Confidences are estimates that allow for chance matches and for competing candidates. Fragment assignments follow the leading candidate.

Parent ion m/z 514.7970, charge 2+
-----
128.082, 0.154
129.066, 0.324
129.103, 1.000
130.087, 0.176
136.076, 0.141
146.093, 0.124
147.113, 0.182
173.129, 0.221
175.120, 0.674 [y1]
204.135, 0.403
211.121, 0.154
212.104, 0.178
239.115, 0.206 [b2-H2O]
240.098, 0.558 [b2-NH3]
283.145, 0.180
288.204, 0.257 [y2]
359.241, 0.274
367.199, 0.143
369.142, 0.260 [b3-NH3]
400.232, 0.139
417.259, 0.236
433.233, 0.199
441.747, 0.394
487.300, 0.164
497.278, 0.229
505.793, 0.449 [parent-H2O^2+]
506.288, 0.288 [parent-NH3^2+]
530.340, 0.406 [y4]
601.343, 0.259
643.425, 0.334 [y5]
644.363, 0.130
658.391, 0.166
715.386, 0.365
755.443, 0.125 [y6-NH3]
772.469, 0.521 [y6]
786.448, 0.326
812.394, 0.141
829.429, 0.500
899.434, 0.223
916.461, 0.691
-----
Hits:
- QQELKNLR [99%]
Mods: none | Chemical formula: C43H77N15O14 | Precursor mass error: +1.9 ppm | Matched intensity: 34% | Bond coverage: 5 of 7 | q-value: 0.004 | Source protein: Kinesin-like protein KIFC1 (KIFC1, Q9BW19) | Protein positions: 203-210 | Precursor neutral mass: 1027.579 Da | Order taken from the database: K5-N6

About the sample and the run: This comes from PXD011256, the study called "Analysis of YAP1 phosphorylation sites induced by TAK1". The sample was taken from Homo sapiens. The sample: strain: HEK293T; material: cells; genotype: Flag-YAP with HA-TAK1 kinase-dead overexpression; extract: anti-Flag immunoprecipitate (YAP). Proteins were proteolysed with trypsin. The instrument was LTQ Orbitrap Elite, and the fragmentation method was HCD.